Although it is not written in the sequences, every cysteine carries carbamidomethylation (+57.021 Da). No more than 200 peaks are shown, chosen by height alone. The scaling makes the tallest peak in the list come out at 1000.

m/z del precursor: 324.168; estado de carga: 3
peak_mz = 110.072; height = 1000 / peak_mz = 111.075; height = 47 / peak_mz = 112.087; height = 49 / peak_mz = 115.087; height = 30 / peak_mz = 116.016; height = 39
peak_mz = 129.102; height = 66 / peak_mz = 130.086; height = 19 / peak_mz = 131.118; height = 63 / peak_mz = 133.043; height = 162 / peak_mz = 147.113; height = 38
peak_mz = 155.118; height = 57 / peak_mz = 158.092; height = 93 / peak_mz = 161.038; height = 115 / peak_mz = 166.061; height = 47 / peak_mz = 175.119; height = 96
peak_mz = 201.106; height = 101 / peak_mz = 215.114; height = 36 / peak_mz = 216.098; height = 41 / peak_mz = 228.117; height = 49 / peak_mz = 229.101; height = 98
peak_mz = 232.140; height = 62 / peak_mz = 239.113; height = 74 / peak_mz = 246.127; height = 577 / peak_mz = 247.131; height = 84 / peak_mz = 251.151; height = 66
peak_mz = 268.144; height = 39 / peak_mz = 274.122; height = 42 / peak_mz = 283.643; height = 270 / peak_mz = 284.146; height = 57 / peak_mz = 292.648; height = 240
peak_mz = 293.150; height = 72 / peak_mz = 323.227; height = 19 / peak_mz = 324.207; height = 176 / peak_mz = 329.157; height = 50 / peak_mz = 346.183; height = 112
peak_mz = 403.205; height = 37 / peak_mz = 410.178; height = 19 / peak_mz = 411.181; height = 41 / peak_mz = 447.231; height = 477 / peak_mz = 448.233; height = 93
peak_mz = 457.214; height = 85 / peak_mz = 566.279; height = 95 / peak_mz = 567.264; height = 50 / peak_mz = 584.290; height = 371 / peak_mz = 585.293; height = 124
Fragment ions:
- immonium H, 110.072
- a2, 246.127
- y4, 447.231
- y5, 584.290
- y5-H2O++, 283.643
- y5++, 292.648
- immonium C(cam), 133.043
- y5 iso1, 585.293
- y3, 346.183
- y1, 175.119
- y5-H2O, 566.279
- y1-NH3, 158.092
- y4 iso1, 448.233
- a2 iso1, 247.131
- internal-HT, 239.113
- y5++ iso1, 293.150
- internal-IH, 251.151
- y2, 232.140
- y5-H2O++ iso1, 284.146
- y3-NH3, 329.157
- y5-NH3, 567.264
- immonium R-NH3, 112.087
- immonium H iso1, 111.075
- b2, 274.122
- internal-TN, 216.098
- internal-CIH, 411.181
- y2-NH3, 215.114
- internal-HTNG, 410.178
Call: ICIHTNGR (prob. 0.99)
Modified residues: only the fixed ones
Elemental formula: C39H67N15O12S
Explained intensity: 81%
Cleavages seen: 6 of 7
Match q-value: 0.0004
Observed mass: 969.482 Da
Stretches of unproven order: I1-C2

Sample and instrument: The sample comes from Rattus norvegicus. Sample details: method: nanoLC-MS/MS, data-dependent acquisition, label-free. Digestion was done with trypsin.